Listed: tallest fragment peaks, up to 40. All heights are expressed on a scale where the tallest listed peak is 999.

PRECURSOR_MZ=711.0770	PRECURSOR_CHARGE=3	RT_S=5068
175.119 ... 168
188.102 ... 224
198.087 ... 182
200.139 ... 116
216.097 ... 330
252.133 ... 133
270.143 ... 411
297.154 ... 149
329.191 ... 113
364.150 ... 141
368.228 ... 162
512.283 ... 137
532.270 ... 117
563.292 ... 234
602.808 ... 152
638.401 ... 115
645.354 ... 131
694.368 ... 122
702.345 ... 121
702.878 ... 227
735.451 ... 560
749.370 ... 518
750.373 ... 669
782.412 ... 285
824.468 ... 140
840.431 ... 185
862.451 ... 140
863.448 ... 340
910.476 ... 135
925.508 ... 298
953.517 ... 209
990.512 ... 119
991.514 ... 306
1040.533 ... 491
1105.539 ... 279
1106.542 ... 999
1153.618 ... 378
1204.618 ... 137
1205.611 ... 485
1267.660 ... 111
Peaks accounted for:
| m/z | ion |
|---|---|
| 735.451 | y7 |
| 953.517 | b9 |
| 840.431 | b8 |
| 175.119 | y1 |
| 368.228 | y7 2+ |
| 200.139 | a3 |
| 638.401 | y6 |
Leading candidate: AGVH[Carbamidomethyl]TFLGIPFAKPPVGPLR (speculative)
Neutral mass: 2130.209 Da

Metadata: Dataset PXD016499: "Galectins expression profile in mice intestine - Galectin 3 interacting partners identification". Source species: Mus musculus. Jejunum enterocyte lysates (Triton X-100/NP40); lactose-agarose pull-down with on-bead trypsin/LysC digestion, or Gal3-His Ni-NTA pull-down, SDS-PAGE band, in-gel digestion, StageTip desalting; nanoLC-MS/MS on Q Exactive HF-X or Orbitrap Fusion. The sample: strain: C57BL/6; material: jejunum enterocytes. Enzyme: trypsin. Fragmentation mode: HCD.